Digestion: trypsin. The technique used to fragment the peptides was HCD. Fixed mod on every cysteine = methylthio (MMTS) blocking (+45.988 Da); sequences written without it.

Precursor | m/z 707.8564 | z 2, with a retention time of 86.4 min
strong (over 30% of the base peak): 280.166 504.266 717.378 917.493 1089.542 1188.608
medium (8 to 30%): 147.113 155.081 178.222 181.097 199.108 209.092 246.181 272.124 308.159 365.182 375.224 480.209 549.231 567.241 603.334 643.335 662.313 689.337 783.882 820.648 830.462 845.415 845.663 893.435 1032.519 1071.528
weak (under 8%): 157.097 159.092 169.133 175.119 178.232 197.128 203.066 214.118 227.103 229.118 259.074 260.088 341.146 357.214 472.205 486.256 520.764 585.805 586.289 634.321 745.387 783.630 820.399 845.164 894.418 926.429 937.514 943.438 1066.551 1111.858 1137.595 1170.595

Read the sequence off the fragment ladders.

For the precursor at m/z 707.8564 in charge state 2+, the neutral mass is 1413.698 Da.

y ladder (C-terminus first), start = water + proton (19.018):
y1 147.113: +128.095 = K
y2 246.181: +99.068 = V
y3 375.224: +129.043 = E
y4 504.266: +129.042 = E
y5 603.334: +99.068 = V
y6 717.378: +114.044 = N
y7 830.462: +113.084 = L/I
y8 917.493: +87.031 = S
y9 1032.519: +115.026 = D
y10 1089.542: +57.023 = G
y11 1188.608: +99.066 = V
Difference between MH+ and the last y ion: 226.10 = a gap consistent with E + P

Combined: [gap 226.10]VGDSLNVEEVK. These steps give only the mass of each gap. Read L as L or I.

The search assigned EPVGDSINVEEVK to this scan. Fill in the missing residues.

Gap 226.10 -> EP (226.095)
Whole peptide: calculated 1413.699 Da, measured 1413.698.

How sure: secure
Explained peaks: 147.11 = y1, 157.10 = internal-VG, 169.13 = internal-PV-CO, 197.13 = internal-PV, 199.11 = a2, 203.07 = internal-DS, 209.09 = b2-H2O, 214.12 = internal-NV, 227.10 = b2, 229.12 = internal-VE, 246.18 = y2, 260.09 = internal-GDS, 272.12 = internal-VGD, 308.16 = b3-H2O, 357.21 = y3-H2O, 365.18 = b4-H2O, 375.22 = y3, 472.21 = internal-NVEE, 480.21 = b5-H2O, 486.26 = y4-H2O, 504.27 = y4, 567.24 = b6-H2O, 585.81 = y11-H2O++, 603.33 = y5, 643.34 = y12++, 717.38 = y6, 830.46 = y7, 893.44 = b9-H2O, 894.42 = b9-NH3, 917.49 = y8, 1032.52 = y9, 1071.53 = y10-H2O, 1089.54 = y10, 1170.60 = y11-H2O, 1188.61 = y11